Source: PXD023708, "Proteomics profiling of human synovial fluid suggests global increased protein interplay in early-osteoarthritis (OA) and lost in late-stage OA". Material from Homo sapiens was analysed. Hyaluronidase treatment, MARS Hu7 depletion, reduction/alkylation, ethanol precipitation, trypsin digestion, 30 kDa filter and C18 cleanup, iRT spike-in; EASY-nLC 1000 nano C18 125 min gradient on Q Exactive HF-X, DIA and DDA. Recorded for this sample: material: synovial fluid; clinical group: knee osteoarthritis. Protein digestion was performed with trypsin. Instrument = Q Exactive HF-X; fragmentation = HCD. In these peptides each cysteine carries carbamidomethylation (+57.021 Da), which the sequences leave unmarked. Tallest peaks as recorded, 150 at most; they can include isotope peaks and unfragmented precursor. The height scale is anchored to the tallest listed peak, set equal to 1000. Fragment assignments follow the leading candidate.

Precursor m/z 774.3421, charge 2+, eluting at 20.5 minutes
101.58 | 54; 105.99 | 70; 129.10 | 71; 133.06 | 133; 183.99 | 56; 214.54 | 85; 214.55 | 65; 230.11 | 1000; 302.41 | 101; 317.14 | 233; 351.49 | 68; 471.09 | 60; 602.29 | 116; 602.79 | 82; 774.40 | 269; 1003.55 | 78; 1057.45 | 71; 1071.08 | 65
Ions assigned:
133.06,y1 +N
230.11,y2 +P
317.14,y3 +S
Proposed peptides: {"FNKNNEGTYYSPN": "moderate"}
Measured neutral mass: 1546.670 Da